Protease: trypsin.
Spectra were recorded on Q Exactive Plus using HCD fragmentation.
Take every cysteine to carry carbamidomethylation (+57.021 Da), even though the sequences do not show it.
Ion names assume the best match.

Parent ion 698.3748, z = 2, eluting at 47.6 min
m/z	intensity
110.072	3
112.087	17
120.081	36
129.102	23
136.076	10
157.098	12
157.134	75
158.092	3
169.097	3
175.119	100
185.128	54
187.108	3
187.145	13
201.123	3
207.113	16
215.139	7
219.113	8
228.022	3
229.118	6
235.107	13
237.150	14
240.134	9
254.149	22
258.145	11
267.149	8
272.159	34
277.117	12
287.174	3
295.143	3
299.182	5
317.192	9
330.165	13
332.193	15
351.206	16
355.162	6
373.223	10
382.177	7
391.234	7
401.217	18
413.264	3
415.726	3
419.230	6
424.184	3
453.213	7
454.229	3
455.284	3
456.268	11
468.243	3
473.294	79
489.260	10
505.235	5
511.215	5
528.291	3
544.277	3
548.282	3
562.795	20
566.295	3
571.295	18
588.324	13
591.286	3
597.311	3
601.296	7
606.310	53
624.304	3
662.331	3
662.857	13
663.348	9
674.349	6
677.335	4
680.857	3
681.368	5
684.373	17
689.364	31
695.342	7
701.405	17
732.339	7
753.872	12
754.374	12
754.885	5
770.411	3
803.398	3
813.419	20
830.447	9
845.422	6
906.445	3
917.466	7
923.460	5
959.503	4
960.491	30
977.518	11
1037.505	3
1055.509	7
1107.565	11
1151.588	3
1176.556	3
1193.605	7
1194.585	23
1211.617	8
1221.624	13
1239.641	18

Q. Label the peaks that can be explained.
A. y1 at 175.119; y4 at 473.294; y5 at 588.324; y6 at 701.405; y6^2+ at 351.206; y7 at 830.447; y7^2+ at 415.726; y8 at 977.518; y8^2+ at 489.260; y9^2+ at 562.795; y10 at 1211.617; y10^2+ at 606.310; y11^2+ at 662.857; b2 at 185.128; b3 at 272.159; b4 at 419.230; b5 at 566.295; b6 at 695.342; b8 at 923.460; b11 at 1221.624; y1-17 at 158.092; y4-18 at 455.284; y4-17 at 456.268; y5-17 at 571.295; y6-17 at 684.373; y7-17 at 813.419; y8-18 at 959.503; y8-17 at 960.491; y9-17 at 1107.565; y10-18 at 1193.605; y10-17 at 1194.585; y10-18^2+ at 597.311; b3-18 at 254.149; b4-18 at 401.217; b5-18 at 548.282; b6-18 at 677.335; a2 at 157.134; a4 at 391.234; prec-18^2+ at 689.364; internal LS at 201.123; internal SF-28 at 207.113; internal LD at 229.118; internal SF at 235.107; internal FF-28 at 267.149; internal FE at 277.117; internal FF at 295.143; internal AAR at 299.182; internal SFF at 382.177; internal FFE at 424.184; internal SFFE at 511.215; imm R-17 at 112.087; imm F at 120.081

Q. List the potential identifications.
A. ALSFFELDAARR [very strong]

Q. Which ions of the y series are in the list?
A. y1, y4, y5, y6, y7, y8, y9, y10 and y11.

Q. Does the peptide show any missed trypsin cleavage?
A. The number of missed sites is 1: after R11.

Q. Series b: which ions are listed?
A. b2, b3, b4, b5, b6, b8 and b11.

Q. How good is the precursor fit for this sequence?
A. The deviation from the calculated m/z of 698.3726 is +3.1 ppm.